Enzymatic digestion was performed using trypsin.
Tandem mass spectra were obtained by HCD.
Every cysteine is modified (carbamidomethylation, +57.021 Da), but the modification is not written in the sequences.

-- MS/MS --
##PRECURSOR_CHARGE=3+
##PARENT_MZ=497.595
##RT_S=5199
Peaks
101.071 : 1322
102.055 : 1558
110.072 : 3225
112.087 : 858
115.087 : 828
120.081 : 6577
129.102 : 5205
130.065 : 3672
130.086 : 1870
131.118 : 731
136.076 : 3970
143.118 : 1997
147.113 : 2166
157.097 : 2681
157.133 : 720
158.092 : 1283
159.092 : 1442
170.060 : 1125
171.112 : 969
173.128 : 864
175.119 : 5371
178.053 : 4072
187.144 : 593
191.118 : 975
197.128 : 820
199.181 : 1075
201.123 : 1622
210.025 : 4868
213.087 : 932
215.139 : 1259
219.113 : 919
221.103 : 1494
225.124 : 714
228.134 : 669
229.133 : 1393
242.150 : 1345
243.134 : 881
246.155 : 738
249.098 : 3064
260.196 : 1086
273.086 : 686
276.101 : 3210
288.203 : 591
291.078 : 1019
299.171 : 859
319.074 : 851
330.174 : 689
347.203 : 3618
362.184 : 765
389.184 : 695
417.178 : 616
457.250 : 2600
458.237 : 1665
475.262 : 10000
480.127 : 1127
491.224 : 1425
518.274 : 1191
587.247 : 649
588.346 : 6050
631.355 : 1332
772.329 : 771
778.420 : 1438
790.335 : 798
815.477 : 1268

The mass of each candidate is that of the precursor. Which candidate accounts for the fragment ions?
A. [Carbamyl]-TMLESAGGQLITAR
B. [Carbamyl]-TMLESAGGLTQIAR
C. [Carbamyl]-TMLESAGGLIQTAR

[Carbamyl]-TMLESAGGLIQTAR, choice C. Matches (b and y ions) = 7 for A, 7 for B and 9 for C.

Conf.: 99%
Fragment ions:
101.07: immonium Q
102.06: immonium E
112.09: immonium R-NH3
158.09: y1-NH3
175.12: y1
228.13: internal GGL
229.13: y2-NH3
246.16: y2
276.10: b2
299.17: internal AGGL
330.17: y3-NH3
347.20: y3
389.18: b3
457.25: y4-H2O
458.24: y4-NH3
475.26: y4
587.25: b5-H2O
588.35: y5
772.33: b8-H2O
790.34: b8
815.48: y8